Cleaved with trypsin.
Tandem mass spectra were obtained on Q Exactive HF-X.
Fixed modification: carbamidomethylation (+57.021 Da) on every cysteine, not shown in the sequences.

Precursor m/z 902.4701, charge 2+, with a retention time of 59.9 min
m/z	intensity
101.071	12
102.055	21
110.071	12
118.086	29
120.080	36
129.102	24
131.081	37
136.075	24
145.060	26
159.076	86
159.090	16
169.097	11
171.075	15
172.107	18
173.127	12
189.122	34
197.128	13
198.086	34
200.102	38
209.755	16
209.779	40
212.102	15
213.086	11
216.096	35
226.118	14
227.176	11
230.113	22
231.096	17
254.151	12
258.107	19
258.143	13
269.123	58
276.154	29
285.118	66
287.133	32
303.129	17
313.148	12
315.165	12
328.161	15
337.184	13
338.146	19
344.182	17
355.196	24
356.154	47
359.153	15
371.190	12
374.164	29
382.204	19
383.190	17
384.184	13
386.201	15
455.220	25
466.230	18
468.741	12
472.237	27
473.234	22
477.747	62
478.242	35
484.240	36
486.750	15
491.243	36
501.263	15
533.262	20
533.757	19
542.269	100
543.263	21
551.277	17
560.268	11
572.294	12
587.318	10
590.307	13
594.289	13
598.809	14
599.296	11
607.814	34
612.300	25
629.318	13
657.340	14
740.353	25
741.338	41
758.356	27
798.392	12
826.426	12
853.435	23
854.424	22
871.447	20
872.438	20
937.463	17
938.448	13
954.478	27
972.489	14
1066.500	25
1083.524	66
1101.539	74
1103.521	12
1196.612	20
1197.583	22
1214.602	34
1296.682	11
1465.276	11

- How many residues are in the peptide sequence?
  18 amino acid residues.

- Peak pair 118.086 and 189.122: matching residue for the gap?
  The observed gap, 71.036, agrees with the residue mass of alanine (A), 71.037.

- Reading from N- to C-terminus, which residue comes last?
  V, valine.

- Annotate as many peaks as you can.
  [(101.07, "a1"), (102.06, "imm. E"), (118.09, "y1"), (172.11, "a2"), (189.12, "y2"), (198.09, "int SGA-H2O"), (200.10, "b2"), (212.10, "int ASA-H2O"), (216.10, "int SGA"), (230.11, "int ASA"), (258.14, "y3-H2O"), (269.12, "b3-H2O"), (276.15, "y3"), (287.13, "b3"), (303.13, "int SGAS"), (315.17, "int VSGA"), (344.18, "int ELT"), (359.15, "int TQE"), (371.19, "int QEL"), (382.20, "b4-H2O"), (383.19, "b4-NH3"), (386.20, "y5-H2O"), (472.24, "int ITQE"), (473.23, "y6-H2O"), (484.24, "b5-NH3"), (491.24, "y6"), (501.26, "b5"), (590.31, "y7"), (612.30, "b6-NH3"), (629.32, "b6"), (740.35, "b7-H2O"), (741.34, "b7-NH3"), (758.36, "b7"), (853.44, "b8-H2O"), (854.42, "b8-NH3"), (871.45, "b8"), (954.48, "b9-H2O"), (972.49, "b9"), (1083.52, "b10-H2O"), (1101.54, "b10"), (1196.61, "b11-H2O"), (1197.58, "b11-NH3")]

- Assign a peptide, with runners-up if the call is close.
  QASITQELTEIVSGASAV
Confidence: 0.99

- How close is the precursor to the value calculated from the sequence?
  With a calculated m/z of 902.4704, the error comes to -0.3 ppm.

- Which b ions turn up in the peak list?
  b2, b3, b5, b6, b7, b8, b9 and b10.

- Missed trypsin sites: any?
  Missed sites: 0.

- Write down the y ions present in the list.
  y1, y2, y3, y6 and y7.